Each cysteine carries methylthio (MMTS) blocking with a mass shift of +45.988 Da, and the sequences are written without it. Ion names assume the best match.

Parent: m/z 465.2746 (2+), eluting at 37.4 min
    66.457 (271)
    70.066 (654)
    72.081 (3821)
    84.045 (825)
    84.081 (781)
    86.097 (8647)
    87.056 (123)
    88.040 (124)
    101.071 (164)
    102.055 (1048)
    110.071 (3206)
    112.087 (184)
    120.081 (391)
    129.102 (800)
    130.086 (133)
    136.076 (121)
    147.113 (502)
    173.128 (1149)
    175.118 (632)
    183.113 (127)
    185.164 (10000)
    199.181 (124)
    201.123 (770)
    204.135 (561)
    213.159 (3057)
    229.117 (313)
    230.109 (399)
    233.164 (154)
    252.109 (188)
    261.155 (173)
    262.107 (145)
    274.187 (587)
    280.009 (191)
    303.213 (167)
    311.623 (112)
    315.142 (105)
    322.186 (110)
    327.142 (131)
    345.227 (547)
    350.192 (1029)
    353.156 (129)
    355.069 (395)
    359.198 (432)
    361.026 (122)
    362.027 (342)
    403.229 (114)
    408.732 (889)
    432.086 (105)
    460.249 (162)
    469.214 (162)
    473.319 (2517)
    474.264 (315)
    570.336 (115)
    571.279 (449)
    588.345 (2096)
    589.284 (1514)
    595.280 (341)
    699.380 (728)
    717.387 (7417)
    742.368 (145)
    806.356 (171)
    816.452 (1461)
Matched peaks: imm(V) = 72.081 | imm(E-H2O) = 84.045 | imm(K-NH3) = 84.081 | imm(L/I) = 86.097 | imm(D) = 88.040 | imm(E) = 102.055 | imm(R-NH3) = 112.087 | y1-H2O = 129.102 | y1-NH3 = 130.086 | y1 = 147.113 | a2 = 185.164 | int. VE-CO = 201.123 | b2 = 213.159 | int. VE = 229.117 | y2 = 303.213 | y6-H2O++ = 350.192 | y6++ = 359.198 | y7++ = 408.732 | y4 = 473.319 | y5-H2O = 570.336 | y5 = 588.345 | y6-H2O = 699.380 | y6 = 717.387 | y7 = 816.452
Proposed peptide: LVEDGIRK
Confidence: confident, 99%
Modifications: none
Chemical formula: C40H72N12O13
Monoisotopic mass: 928.5342 Da
Error: +0.5 ppm
Intensity explained: 76%
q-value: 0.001
Protein: Citrate/oxoglutarate carrier protein (YHM2, Q04013)
Position in protein: 195-202

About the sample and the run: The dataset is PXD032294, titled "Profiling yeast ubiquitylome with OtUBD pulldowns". The sample analysed here came from Saccharomyces cerevisiae. Sample conditions: material: whole cell lysate, affinity pulldown eluate; medium: YPD; time: mid-exponential phase. Proteins were digested with trypsin. Spectrometer: Q Exactive.